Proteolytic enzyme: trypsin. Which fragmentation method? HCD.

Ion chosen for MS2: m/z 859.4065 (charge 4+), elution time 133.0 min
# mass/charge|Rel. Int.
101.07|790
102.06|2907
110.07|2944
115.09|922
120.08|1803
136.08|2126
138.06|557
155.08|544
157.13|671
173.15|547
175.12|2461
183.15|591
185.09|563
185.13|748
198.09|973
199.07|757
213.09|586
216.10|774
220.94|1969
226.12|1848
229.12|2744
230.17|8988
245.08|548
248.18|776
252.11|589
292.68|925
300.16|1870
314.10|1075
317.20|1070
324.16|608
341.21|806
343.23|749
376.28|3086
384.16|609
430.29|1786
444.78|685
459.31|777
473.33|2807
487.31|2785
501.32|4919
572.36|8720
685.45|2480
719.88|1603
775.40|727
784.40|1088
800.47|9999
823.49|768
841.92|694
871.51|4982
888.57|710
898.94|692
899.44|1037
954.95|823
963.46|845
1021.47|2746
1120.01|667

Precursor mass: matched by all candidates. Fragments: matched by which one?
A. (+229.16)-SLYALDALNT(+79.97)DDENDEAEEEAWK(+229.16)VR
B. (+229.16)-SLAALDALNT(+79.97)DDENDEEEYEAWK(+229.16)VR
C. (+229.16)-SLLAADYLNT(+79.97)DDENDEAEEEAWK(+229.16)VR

Option B. b and y ions matched: 5 for A, 15 for B and 7 for C.

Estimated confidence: 99%
Interpreted peaks: 102.06 [imm E], 136.08 [imm Y], 157.13 [int. LA-28], 175.12 [y1], 185.13 [int. LA], 229.12 [int. LD], 230.17 [whole tag], 245.08 [int. DE], 300.16 [int. ALD], 317.20 [b1], 430.29 [b2], 444.78 [y5^2+], 473.33 [a3], 501.32 [b3], 572.36 [b4], 685.45 [b5], 719.88 [y9^2+], 775.40 [y10-18^2+], 784.40 [y10^2+], 800.47 [b6], 841.92 [y11^2+], 871.51 [b7], 888.57 [y5], 898.94 [y12^2+], 899.44 [y12^2+ isotope], 954.95 [y13-17^2+], 963.46 [y13^2+], 1120.01 [y16-98^2+]